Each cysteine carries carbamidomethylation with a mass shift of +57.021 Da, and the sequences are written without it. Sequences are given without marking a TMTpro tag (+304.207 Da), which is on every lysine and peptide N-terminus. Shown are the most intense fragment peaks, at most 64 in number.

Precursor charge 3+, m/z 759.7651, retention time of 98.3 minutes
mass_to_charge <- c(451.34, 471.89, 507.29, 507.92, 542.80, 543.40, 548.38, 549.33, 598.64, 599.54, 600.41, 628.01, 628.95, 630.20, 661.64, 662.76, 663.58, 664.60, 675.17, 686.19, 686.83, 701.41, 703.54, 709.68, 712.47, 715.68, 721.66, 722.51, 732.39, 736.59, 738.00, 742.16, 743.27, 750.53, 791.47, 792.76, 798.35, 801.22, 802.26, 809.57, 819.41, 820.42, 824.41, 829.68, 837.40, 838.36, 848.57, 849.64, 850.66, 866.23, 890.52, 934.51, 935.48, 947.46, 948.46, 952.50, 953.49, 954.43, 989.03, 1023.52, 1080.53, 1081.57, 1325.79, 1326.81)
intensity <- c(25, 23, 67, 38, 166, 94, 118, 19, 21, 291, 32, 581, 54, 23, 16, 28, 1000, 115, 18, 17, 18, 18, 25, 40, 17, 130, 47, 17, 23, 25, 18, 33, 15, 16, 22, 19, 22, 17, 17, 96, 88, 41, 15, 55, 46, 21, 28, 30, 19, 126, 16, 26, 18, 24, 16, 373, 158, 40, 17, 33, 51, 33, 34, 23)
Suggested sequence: TPALAALAALGAPGPAPTAASSP, 90%
PTMs: only the fixed ones
Chemical formula: C96[13C]7H170N24[15N]2O31
Share of listed intensity explained: 62%
Taxon: Homo sapiens
Matched peaks: b9(2+) = 542.80, b10(2+) = 599.54, b11(2+) = 628.01, y7 = 630.20, b12(2+) = 663.58, y9 = 798.35, b6 = 829.68, y10-H2O = 837.40, y10-H2O+i = 838.36, y11-H2O = 934.51, y11-H2O+i = 935.48, y11 = 952.50, y11+i = 953.49, y12 = 1023.52, y13 = 1080.53, b12 = 1325.79, b12+i = 1326.81

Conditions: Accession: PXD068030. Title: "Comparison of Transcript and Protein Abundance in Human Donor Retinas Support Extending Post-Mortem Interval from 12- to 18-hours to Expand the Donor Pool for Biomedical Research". The sample comes from Homo sapiens. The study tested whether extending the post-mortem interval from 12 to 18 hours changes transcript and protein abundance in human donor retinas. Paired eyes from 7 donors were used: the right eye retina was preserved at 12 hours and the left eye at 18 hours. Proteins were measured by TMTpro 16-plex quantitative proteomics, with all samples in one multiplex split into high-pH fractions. Recorded for this sample: material: retina (macular punch inferior to fovea); mixed in multiplex: post-mortem interval 12 h and 18 h, 7 donors; fraction: high pH fraction 33% acetonitrile. Proteolysis was carried out with trypsin. Instrument: Orbitrap Eclipse (fragmentation by CID). The fragment scans are low resolution (about ±0.5 m/z).